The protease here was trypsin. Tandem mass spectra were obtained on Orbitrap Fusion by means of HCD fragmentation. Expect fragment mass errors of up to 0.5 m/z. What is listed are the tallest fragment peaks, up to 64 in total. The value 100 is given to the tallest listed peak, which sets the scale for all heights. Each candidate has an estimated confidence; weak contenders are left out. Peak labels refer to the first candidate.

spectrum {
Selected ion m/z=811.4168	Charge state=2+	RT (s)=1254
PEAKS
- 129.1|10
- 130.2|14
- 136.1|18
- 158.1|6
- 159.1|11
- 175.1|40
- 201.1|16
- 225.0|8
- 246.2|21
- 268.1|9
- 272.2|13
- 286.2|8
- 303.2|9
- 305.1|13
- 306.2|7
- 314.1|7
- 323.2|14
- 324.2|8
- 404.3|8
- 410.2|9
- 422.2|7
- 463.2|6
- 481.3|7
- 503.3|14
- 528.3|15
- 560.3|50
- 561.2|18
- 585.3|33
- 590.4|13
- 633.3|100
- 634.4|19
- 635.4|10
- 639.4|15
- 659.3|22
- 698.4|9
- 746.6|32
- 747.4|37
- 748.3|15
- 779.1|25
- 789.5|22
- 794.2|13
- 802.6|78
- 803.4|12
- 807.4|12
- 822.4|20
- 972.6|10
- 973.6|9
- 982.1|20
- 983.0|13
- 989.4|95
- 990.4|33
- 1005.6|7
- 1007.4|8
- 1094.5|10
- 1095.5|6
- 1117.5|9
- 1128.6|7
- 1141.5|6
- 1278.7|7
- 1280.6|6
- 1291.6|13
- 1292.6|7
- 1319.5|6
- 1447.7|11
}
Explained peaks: 175.1 (y1); 303.2 (y2); 404.3 (y3); 748.3 (y6); 989.4 (y8); 747.4 (y12²⁺); 201.1 (b2); 314.1 (b3); 1117.5 (b9); 1319.5 (b11); 1447.7 (b12); 158.1 (y1-NH3); 422.2 (y7-H2O²⁺); 1128.6 (y9-NH3); 286.2 (a3); 633.3 (y5 or b5); 802.6 (precursor-H2O²⁺); 136.1 (imm. Y); 990.4 (y8 isotope)
Putative peptide: EAIYRQLDQTTQR
ID confidence: high
PTMs: none
Chemical formula: C68H112N22O24
Calculated mass: 1620.8220 Da
Precursor mass error: -1.8 ppm
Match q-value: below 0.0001
Measured neutral mass: 1620.819 Da
Residues the ladder does not order: Y4-R5, Q6-L7, D8-Q9